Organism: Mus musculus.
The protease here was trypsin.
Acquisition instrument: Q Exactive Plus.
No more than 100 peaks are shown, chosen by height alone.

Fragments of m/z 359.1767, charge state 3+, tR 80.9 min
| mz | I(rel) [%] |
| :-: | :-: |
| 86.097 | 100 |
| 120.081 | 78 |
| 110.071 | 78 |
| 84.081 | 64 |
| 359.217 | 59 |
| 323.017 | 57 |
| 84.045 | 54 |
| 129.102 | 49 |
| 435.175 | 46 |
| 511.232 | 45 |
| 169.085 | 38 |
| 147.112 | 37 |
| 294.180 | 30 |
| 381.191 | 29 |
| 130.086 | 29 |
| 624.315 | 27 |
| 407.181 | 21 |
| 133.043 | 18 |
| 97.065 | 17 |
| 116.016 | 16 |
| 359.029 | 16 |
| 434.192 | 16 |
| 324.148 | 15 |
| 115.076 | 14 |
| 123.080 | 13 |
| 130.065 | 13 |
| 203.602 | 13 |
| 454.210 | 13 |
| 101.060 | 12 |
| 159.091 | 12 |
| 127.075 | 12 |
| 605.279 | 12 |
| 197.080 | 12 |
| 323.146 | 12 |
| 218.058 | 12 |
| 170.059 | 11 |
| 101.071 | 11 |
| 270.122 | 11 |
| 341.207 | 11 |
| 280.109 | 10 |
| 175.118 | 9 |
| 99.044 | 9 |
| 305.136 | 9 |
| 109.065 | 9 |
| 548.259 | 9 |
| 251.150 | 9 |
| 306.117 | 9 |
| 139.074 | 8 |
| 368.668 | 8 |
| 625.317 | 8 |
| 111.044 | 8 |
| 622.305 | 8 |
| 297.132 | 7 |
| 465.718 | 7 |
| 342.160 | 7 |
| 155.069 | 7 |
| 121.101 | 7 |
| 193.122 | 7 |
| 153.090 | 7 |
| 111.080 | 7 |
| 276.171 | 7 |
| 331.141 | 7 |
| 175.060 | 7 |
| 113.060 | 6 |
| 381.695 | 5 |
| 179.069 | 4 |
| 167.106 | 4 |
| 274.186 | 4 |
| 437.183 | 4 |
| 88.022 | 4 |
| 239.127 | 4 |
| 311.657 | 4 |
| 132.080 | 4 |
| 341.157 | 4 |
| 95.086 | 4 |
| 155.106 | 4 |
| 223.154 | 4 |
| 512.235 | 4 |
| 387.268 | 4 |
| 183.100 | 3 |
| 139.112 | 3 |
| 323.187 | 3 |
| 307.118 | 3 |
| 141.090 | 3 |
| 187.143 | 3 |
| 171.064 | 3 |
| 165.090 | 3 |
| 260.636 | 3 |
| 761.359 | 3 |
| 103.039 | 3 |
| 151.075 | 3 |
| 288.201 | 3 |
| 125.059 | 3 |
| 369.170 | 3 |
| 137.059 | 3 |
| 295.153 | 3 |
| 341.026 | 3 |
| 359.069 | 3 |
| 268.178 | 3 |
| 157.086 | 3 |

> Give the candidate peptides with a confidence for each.
QWHLGC(cam)FK
Probability correct: 99%
Other possibilities: none

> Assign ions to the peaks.
86.097	immonium L/I
120.081	immonium F
110.071	immonium H
84.081	immonium K-NH3
84.045	immonium Q-NH3
129.102	y1-H2O
435.175	b3-NH3
511.232	y4
147.112	y1
294.180	y2
381.191	y6(2+)
130.086	y1-NH3
624.315	y5
133.043	immonium C(cam)
434.192	b3-H2O
454.210	y3
159.091	immonium W
605.279	b5-NH3
218.058	internal-GC(cam)
101.071	a1
548.259	b4-NH3
251.150	internal-HL
625.317	y5 iso1
622.305	b5
297.132	b2-H2O
465.718	y7-NH3(2+)
276.171	y2-H2O
331.141	internal-LGC(cam)
381.695	y6(2+) iso1
437.183	y3-NH3
311.657	b5(2+)
223.154	internal-HL-CO
512.235	y4 iso1

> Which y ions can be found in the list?
y1, y2, y3, y4, y5 and y6.

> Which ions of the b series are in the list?
b5.

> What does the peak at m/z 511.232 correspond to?
The peak at m/z 511.232 belongs to y4, i.e. the last 4 residues (GCFK), charge 1+.

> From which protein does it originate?
Actin-binding LIM protein 1 (Ablim1, Q8K4G5), residues 245 to 252; the same sequence is also encoded elsewhere (other genes: 1).